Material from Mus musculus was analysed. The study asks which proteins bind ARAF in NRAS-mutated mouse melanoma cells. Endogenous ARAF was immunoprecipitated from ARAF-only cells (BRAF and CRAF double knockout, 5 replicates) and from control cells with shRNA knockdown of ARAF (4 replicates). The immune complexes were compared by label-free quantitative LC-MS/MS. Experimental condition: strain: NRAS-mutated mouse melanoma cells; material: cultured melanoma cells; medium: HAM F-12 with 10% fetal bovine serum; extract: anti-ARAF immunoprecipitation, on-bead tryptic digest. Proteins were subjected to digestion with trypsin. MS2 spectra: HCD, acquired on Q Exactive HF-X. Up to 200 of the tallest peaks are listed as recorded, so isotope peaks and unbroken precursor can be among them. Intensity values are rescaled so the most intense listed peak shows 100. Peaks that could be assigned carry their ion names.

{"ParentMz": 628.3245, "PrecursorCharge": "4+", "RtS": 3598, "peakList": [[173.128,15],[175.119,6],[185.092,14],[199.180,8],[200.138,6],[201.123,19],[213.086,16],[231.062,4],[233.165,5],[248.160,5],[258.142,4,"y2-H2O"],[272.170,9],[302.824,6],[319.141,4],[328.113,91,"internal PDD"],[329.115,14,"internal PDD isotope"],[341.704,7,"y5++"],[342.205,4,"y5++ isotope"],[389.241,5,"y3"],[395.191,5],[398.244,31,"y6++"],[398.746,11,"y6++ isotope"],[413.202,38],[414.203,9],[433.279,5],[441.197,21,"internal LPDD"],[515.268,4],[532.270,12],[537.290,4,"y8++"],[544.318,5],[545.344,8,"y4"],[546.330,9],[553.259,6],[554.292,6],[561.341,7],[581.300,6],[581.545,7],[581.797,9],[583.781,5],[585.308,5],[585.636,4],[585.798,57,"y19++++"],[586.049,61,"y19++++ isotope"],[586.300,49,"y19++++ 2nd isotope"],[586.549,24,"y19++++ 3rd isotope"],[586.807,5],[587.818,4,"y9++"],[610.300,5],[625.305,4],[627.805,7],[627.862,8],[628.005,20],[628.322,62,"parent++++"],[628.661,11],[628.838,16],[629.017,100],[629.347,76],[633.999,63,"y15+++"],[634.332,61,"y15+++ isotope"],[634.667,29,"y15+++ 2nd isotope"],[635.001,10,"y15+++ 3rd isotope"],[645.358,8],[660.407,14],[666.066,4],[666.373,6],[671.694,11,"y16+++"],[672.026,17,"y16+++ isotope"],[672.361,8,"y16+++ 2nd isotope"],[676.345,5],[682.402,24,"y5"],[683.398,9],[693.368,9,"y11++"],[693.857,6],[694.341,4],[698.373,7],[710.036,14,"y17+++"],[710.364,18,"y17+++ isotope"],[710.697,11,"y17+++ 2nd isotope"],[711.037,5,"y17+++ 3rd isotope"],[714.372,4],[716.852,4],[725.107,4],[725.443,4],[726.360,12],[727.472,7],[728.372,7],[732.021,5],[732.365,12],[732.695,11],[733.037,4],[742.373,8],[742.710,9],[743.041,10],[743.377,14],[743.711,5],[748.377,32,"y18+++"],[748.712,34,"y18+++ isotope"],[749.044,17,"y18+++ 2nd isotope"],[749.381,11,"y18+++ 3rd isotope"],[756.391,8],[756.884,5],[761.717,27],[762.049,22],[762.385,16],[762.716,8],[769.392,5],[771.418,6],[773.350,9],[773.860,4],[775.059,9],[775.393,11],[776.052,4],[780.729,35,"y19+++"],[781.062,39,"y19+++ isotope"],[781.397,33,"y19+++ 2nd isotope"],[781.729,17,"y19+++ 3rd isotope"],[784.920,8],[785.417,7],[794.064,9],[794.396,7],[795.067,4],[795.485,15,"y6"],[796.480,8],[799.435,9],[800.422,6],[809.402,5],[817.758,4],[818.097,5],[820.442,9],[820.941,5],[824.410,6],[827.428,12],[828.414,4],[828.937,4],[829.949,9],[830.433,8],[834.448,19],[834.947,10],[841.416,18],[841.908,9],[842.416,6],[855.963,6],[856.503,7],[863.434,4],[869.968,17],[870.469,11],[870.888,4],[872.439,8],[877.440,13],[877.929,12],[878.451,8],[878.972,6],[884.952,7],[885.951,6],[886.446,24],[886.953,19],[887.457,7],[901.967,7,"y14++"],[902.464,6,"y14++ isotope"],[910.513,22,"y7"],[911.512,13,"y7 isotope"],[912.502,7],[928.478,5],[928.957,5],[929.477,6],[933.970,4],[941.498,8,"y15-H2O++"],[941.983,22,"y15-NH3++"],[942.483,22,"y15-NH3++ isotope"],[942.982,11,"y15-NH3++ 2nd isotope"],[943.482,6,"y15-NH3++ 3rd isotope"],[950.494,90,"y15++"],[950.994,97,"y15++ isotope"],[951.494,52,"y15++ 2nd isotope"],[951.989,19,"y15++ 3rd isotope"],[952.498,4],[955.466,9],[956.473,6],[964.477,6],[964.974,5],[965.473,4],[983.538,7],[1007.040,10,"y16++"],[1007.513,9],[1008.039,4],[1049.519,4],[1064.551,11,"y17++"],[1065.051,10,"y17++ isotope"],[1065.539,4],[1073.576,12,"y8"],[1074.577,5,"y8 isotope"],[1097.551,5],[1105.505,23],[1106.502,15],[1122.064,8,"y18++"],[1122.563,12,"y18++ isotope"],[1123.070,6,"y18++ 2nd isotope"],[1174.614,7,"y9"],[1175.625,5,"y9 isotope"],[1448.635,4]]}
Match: GLPDDIPFRNPNTYDIHRLEK
Confidence: 0.99
Mods: none | Theoretical neutral mass: 2509.2714 Da | Mass error: -1.0 ppm | Protein match: General transcription factor II-I repeat domain-containing protein 1 (Gtf2ird1, Q9JI57) | Organism: Mus musculus | Observed mass: 2509.269 Da